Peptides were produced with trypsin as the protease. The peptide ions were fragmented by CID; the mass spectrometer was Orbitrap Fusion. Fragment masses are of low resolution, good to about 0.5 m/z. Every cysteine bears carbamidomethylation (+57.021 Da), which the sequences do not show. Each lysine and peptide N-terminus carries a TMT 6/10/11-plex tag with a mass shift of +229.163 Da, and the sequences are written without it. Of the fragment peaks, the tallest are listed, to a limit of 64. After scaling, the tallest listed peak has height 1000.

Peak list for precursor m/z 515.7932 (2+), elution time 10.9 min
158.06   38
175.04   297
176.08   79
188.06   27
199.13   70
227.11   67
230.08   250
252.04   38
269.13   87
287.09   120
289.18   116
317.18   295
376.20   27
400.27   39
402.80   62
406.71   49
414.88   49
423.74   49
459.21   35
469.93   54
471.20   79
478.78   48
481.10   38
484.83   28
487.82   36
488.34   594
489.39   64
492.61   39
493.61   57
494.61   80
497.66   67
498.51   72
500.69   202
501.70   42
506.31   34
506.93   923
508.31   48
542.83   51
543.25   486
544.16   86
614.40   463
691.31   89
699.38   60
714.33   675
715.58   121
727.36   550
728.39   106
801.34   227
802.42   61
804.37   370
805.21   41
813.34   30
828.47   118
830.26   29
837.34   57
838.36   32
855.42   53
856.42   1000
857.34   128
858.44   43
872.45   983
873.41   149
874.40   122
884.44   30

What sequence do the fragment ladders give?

The precursor has m/z 515.7932 and charge 2+, which gives a neutral mass of 1029.572 Da.

We read the y series from the C-terminus, starting from water plus a proton (19.018):
y1 175.04: +156.02 = R
y? 488.34: +313.30 = a gap, not read here
y? 714.33: +225.99 = possibly E + P, or L/I + L/I
Last y ion to whole peptide (MH+): 316.25 = S with the terminal +229.16

b ions read from the N-terminal end; the starting point is a proton (1.007):
b1 317.18: +316.17 = S with the terminal +229.16
b3 543.25: +226.07 = possibly E + P, or L/I + L/I
b4 614.40: +71.15 = A
b5 727.36: +112.96 = L/I
b6 856.42: +129.06 = E
(MH+ - H2O) less the final b ion: 156.15 = R

So far the sequence reads S[226.07 Da]ALER, with masses in place of the unread parts. Read L as L or I.

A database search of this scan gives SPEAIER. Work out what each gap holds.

The gap of 226.07 is PE, calculated 226.095.
The whole peptide comes to 1029.566 Da, against 1029.572 measured.

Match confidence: 0.95
Fragment annotation: y1-NH3 at 158.06; y1 at 175.04; y2-NH3 at 287.09; a1 at 289.18; b1 at 317.18; y3-NH3 at 400.27; y4-NH3 at 471.20; y4 at 488.34; y4 iso1 at 489.39; precursor-H2O^2 at 506.93; b3 at 543.25; b3 iso1 at 544.16; b4 at 614.40; a5 at 699.38; y6 at 714.33; b5 at 727.36; b5 iso1 at 728.39; a6 at 828.47; b6 at 856.42; b6 iso1 at 857.34